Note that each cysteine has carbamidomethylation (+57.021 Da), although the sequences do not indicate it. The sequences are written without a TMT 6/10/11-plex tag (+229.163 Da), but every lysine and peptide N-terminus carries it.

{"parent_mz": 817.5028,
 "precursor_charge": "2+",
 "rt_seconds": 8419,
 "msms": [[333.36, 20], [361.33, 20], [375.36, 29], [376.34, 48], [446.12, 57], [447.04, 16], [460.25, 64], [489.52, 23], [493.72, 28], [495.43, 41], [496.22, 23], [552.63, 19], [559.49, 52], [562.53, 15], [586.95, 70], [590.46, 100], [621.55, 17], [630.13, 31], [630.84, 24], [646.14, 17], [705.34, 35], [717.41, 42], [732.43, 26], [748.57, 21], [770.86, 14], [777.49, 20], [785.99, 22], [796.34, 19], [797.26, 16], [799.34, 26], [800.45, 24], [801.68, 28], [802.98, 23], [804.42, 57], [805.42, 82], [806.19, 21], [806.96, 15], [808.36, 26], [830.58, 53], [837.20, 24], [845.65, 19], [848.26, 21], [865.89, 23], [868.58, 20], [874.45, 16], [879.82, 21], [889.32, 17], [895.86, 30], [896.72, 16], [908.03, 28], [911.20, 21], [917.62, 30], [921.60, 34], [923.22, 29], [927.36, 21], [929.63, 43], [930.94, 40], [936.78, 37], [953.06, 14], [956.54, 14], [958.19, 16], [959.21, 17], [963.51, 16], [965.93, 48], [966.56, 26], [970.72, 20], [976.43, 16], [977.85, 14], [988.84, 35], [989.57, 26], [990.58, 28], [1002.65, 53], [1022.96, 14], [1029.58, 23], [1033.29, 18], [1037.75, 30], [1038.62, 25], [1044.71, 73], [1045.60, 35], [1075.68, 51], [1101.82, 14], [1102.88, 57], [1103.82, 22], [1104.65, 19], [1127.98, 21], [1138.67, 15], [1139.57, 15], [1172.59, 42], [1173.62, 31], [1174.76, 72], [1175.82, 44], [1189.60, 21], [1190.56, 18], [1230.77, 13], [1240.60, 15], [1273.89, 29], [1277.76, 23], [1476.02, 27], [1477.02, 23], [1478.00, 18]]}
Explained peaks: 376.34 is y1 +K, 489.52 is y2 +L, 590.46 is y3 +T, 705.34 is y4 +D, 804.42 is y5 +V, 917.62 is y6 +I, 988.84 is y7 +A, 1075.68 is y8 +S, 1174.76 is y9 +V, 1273.89 is y10 +V, 361.33 is b1 +M, 460.25 is b2 +V, 559.49 is b3 +V, 717.41 is b5 +SA, 830.58 is b6 +I, 929.63 is b7 +V, 1044.71 is b8 +D, 333.36 is a1, 1045.60 is b8 M+1, 1175.82 is y9 M+1
Candidate: MVVSAIVDTLK
Estimated probability: 99%
Alternative assignments: -
Chemical formula: C68[13C]8H134N14[15N]2O20S
Monoisotopic mass: 1632.9890 Da
Intensity explained: 32%
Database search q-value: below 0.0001
Source protein: Sorting nexin-19 (SNX19, Q92543)
Residues: 679-689
Species: Homo sapiens
Neutral mass: 1632.991 Da
Stretches of unproven order: none

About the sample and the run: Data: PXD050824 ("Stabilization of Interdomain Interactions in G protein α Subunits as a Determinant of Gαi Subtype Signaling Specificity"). Biological source: Homo sapiens. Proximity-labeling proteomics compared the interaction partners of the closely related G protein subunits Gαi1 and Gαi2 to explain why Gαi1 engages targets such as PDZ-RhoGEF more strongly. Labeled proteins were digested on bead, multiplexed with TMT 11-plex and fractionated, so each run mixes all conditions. Protease: trypsin. Data were collected with CID fragmentation on Orbitrap Fusion. The fragment scans are low resolution (about ±0.5 m/z).